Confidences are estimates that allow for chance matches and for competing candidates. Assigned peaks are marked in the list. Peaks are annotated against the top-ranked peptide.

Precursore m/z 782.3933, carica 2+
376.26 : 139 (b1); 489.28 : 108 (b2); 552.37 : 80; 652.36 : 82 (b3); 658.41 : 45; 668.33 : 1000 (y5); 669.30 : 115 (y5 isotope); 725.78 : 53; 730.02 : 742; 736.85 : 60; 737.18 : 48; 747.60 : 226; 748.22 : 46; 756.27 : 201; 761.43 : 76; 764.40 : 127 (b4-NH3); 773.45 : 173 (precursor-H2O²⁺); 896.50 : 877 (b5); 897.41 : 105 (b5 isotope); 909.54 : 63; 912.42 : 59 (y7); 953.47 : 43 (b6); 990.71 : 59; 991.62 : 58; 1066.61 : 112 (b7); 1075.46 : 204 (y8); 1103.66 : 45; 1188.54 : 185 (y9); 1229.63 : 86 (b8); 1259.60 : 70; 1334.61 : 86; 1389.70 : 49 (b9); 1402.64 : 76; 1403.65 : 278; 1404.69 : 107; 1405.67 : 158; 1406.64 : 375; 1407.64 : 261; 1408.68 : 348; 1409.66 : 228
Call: (+304.21)-ALYEN(+0.98)GLYC(+57.02)R
Chance of being right: 99%
Modifications: a TMTpro tag on the N-terminus, deamidation on N5 and carbamidomethylation on C9; Chemical formula: C63[13C]7H107N15[15N]2O21S; Mass error: -0.2 ppm; Cleavages seen: 8 of 9; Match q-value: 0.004; Organism: Streptomyces formicae; Stretches of unproven order: E4-N5

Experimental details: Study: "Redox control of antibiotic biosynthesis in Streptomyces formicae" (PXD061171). Derived from Streptomyces formicae. Sample conditions: material: whole-cell biomass; medium: SFM agar; time: 5 days growth. Proteolytic enzyme: trypsin. Instrument used: Orbitrap Eclipse. Fragmentation used: CID. Fragment masses are of low resolution, good to about 0.5 m/z.